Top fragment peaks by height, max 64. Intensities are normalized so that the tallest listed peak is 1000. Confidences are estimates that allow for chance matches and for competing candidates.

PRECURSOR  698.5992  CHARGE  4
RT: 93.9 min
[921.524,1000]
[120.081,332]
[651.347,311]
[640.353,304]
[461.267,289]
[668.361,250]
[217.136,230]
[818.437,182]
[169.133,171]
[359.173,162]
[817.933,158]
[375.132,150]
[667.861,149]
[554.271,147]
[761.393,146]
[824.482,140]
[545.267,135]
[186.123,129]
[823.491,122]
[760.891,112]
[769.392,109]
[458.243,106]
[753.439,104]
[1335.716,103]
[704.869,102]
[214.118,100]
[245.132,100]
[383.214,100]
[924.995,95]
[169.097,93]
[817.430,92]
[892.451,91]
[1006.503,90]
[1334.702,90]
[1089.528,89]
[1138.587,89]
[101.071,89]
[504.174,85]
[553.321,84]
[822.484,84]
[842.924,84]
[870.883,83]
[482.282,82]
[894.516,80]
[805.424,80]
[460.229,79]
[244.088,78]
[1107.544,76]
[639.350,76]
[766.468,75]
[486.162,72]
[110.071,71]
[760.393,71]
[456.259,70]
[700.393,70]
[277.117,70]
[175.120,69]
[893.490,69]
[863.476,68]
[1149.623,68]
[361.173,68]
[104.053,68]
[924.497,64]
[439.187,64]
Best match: LVHTEAPGSNTFEMQDIPAISAVAHR (65%) or IVHTEAPGSNTFEMQDIPAISAVAHR (30%)
Neutral mass: 2790.368 Da
What each peak is under the best match: 101.071 [imm(Q)], 104.053 [imm(M)], 110.071 [imm(H)], 120.081 [imm(F)], 169.097 [int(AP)], 175.120 [y1], 214.118 [y6³⁺], 277.117 [int(FE)], 375.132 [int(MQD)], 383.214 [y3], 461.267 [y9²⁺], 482.282 [y4], 504.174 [int(EMQD)], 545.267 [b11-H2O²⁺], 553.321 [y5], 554.271 [b11²⁺], 639.350 [y12²⁺], 640.353 [y6], 651.347 [b6], 704.869 [y13²⁺], 753.439 [y7], 760.393 [y14-H2O²⁺], 760.891 [y14-NH3²⁺], 761.393 [y14-NH3²⁺+i], 769.392 [y14²⁺], 805.424 [b8], 824.482 [y8], 842.924 [y15²⁺], 870.883 [b16-NH3²⁺], 892.451 [b9], 921.524 [y9], 1006.503 [b10], 1089.528 [b11-H2O], 1107.544 [b11], 1149.623 [y11]
Further peaks fit a co-eluting peptide: IMNVIGEPVDEAGPLVTAHK [z=3] - 245.132 [b2], 359.173 [b3], 456.259 [y4], 458.243 [b4], 822.484 [y8]

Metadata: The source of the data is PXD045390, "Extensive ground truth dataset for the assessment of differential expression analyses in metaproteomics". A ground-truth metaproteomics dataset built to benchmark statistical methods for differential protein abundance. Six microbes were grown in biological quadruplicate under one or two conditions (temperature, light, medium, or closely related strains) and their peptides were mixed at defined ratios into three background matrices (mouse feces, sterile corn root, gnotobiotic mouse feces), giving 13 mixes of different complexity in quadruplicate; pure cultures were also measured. For digestion, trypsin was used. Setup: Orbitrap Exploris 480, HCD.